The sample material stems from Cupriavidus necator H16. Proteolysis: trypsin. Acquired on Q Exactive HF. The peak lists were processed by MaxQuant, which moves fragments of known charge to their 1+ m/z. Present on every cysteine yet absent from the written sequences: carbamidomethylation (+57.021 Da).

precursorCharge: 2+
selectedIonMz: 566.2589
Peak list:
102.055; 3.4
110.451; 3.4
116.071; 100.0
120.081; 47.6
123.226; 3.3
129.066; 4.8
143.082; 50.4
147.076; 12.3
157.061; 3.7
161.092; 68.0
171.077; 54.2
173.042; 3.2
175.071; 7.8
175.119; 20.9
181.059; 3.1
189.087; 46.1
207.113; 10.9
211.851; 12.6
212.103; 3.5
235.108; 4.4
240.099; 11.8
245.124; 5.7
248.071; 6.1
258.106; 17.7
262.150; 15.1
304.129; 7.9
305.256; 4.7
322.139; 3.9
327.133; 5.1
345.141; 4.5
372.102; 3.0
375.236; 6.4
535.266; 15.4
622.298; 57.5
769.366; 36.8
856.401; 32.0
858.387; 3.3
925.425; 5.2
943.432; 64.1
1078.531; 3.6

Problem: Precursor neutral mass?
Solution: The expression (m/z − 1.00728) × 2 evaluates to 1130.503 Da.

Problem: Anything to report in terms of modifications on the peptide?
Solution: Nope.

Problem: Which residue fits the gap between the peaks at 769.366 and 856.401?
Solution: The interval measures 87.035 and matches serine (S), residue mass 87.032.

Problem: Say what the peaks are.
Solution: 120.081 -> imm. F | 147.076 -> internal-SS-CO | 157.061 -> internal-SS-H2O | 161.092 -> a2 | 171.077 -> b2-H2O | 175.071 -> internal-SS | 175.119 -> y1 | 189.087 -> b2 | 207.113 -> internal-SF-CO | 235.108 -> internal-SF | 245.124 -> y2-NH3 | 248.071 -> internal-SC | 258.106 -> b3-H2O | 262.150 -> y2 | 304.129 -> internal-SSF-H2O | 322.139 -> internal-SSF | 345.141 -> b4-H2O | 375.236 -> y3 | 535.266 -> y4 | 622.298 -> y5 | 769.366 -> y6 | 856.401 -> y7 | 925.425 -> y8-H2O | 943.432 -> y8

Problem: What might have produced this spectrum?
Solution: STSSFSCLSR
ID confidence: confident, 99%
Other candidates: none in contention

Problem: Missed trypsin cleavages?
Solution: No, none.

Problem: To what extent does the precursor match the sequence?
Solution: The calculated value is m/z 566.2586, and the resulting error is +0.6 ppm.

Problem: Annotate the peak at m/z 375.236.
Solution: That peak, m/z 375.236, is y3: the last 3 residues (LSR), charge 1+.

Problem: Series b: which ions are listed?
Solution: b2.